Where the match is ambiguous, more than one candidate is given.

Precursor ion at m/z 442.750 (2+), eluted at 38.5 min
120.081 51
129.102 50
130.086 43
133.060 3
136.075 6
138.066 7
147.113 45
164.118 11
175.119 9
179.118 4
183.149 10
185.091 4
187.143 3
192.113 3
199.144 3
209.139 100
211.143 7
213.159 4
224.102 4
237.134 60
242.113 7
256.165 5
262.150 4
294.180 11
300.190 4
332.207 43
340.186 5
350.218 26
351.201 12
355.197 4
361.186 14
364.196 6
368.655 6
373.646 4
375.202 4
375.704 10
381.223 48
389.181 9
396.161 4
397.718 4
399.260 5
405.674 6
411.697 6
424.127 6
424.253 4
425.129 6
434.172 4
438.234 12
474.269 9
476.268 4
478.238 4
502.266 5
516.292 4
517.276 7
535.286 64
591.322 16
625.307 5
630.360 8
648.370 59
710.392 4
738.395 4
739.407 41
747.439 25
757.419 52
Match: HVLPSGFK
How sure: very strong
Calculated monoisotopic mass: 883.4916 Da | From protein: Ribosomal protein L32e (AXG93_4875s1540, A0A176WNJ9) | Residues: 66-73 | Taxon: Marchantia polymorpha | Measured neutral mass: 883.485 Da
Assignments: imm F = 120.081 | y1-H2O = 129.102 | y1-NH3 = 130.086 | y1 = 147.113 | int LP-CO = 183.149 | int PS = 185.091 | a2 = 209.139 | int LP = 211.143 | int VL = 213.159 | int PSG-H2O = 224.102 | b2 = 237.134 | int PSG = 242.113 | y2 = 294.180 | b3-H2O = 332.207 | b3 = 350.218 | y3 = 351.201 | int LPSG = 355.197 | int PSGF = 389.181 | y4 = 438.234 | b5-H2O = 516.292 | y5-H2O = 517.276 | y5 = 535.286 | b6 = 591.322 | y6-H2O = 630.360 | y6 = 648.370 | a7 = 710.392 | b7 = 738.395 | y7 = 747.439

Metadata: The sample comes from Marchantia polymorpha. Digest: trypsin. Fragmentation was carried out by HCD, with Orbitrap Exploris 480 as the instrument.